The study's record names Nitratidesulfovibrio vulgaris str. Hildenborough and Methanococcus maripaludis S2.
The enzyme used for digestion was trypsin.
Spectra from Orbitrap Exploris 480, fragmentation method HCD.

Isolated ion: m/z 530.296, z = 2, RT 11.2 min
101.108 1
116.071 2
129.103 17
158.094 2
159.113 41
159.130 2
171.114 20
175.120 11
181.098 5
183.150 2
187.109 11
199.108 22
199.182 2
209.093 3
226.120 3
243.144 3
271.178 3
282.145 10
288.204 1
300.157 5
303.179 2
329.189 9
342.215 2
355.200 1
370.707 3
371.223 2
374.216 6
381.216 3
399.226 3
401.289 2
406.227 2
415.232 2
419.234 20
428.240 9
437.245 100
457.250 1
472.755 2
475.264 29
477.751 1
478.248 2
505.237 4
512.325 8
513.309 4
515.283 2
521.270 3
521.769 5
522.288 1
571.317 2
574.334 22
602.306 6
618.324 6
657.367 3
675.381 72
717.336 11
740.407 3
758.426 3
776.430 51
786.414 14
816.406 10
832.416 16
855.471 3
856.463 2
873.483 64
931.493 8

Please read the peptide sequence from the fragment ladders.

The neutral mass calculated from the precursor m/z 530.296 and charge 2+ is 1058.577 Da.

y series, read from the C-terminus, starting from water plus a proton (19.018):
y1 175.120: +156.102 = R
y2 303.179: +128.059 = Q
y3 374.216: +71.037 = A
y4 475.264: +101.048 = T
y5 574.334: +99.070 = V
y6 675.381: +101.047 = T
y7 776.430: +101.049 = T
y8 873.483: +97.053 = P
The gap from the last y ion to the whole peptide (MH+) is 186.10, which corresponds to perhaps S + V (order unknown)

Partial sequence: <186.10>PTTVTAQR.

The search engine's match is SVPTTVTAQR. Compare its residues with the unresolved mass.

186.10 = SV (calculated 186.100)
Whole peptide: calculated 1058.572 Da, measured 1058.577.

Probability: 99%
Fragment matches:
| m/z | ion |
|---|---|
| 175.12 | y1 |
| 303.18 | y2 |
| 374.22 | y3 |
| 475.26 | y4 |
| 574.33 | y5 |
| 675.38 | y6 |
| 776.43 | y7 |
| 873.48 | y8 |
| 437.25 | y8^2 |
| 187.11 | b2 |
| 158.09 | y1-NH3 |
| 457.25 | y4-H2O |
| 657.37 | y6-H2O |
| 329.19 | y6-H2O^2 |
| 758.43 | y7-H2O |
| 855.47 | y8-H2O |
| 856.46 | y8-NH3 |
| 428.24 | y8-H2O^2 |
| 159.11 | a2 |
| 171.11 | internal-PT-CO |
| 181.10 | internal-PT-H2O |
| 199.11 | internal-PT |
| 282.15 | internal-PTT-H2O |
| 300.16 | internal-PTT |
| 399.23 | internal-VPTT |